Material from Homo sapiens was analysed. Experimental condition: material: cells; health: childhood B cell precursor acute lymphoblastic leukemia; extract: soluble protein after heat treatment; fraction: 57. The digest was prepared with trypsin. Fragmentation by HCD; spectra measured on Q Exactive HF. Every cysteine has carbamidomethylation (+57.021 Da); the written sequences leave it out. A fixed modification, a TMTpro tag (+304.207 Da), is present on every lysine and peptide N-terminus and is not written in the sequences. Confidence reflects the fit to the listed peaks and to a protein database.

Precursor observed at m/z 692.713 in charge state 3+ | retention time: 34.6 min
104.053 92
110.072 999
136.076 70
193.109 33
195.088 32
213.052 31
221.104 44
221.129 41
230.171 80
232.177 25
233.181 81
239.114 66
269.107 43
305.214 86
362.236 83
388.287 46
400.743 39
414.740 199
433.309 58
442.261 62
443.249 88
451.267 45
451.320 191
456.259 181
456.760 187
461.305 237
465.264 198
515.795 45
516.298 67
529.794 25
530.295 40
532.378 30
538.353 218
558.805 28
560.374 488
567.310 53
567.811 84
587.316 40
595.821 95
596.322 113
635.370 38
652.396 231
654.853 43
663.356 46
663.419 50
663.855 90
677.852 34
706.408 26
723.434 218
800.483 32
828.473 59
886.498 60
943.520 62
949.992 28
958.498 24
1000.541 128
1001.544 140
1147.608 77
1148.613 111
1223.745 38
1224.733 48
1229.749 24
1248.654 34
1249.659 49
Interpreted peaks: {"y1": 451.32, "y2": 538.35, "y3": 652.40, "y4": 723.43, "y5": 886.50, "y6": 943.52, "y7": 1000.54, "y8": 1147.61, "y9": 1248.65, "b1": 362.24, "b2": 461.31, "b3": 560.37, "b5": 828.47, "b5²⁺": 414.74, "b6²⁺": 465.26, "b8²⁺": 567.31, "b9²⁺": 595.82, "y3-NH3": 635.37, "y4-NH3": 706.41, "b6-H2O²⁺": 456.26, "b7-H2O²⁺": 529.79, "a2": 433.31, "a3": 532.38, "a5": 800.48, "internal-HT-H2O": 221.10, "internal-HT": 239.11, "internal-MH": 269.11, "immonium M": 104.05, "immonium H": 110.07, "immonium Y": 136.08, "cleaved tag": 305.21, "b6-H2O²⁺ M+1": 456.76, "b9²⁺ M+1": 596.32, "y7 M+1": 1001.54, "y9 M+1": 1249.66}
Ranking:
- GVVMHTFGGYANSK (confidence 99%)
PTMs: only the fixed ones
Theoretical neutral mass: 2075.1119 Da
Matched intensity: 77%
Cleavages seen: 12 of 13
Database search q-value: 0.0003
Protein's organism: Homo sapiens
Order not shown by the fragments: M4-H5